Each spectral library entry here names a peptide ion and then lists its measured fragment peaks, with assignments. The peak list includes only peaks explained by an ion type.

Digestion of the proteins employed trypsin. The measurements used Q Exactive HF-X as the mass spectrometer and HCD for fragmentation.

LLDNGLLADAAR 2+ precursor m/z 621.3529
175.121 = 35 = y1
199.183 = 100 = a2
227.178 = 32 = b2
287.102 = 11 = int(DNG)
317.197 = 30 = y3
342.206 = 14 = b3
432.225 = 15 = y4
496.246 = 20 = b5-NH3
503.263 = 51 = y5
616.350 = 79 = y6
729.435 = 20 = y7
786.463 = 34 = y8
900.500 = 35 = y9
998.506 = 21 = y10-NH3
1015.530 = 90 = y10
Match probability: 99%

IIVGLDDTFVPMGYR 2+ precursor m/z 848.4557
120.082 = 7 = immonium F
136.078 = 8 = immonium Y
175.121 = 16 = y1
199.183 = 63 = a2
227.178 = 68 = b2
270.184 = 14 = int(IVG)
326.248 = 7 = b3
355.275 = 8 = a4
383.271 = 17 = b4
385.212 = 11 = int(VGLD)
623.305 = 100 = y5
722.370 = 19 = y6
869.444 = 23 = y7
970.494 = 21 = y8
1085.524 = 22 = y9
1200.548 = 39 = y10
1313.633 = 9 = y11
1370.660 = 43 = y12
1469.736 = 23 = y13
Match probability: 99%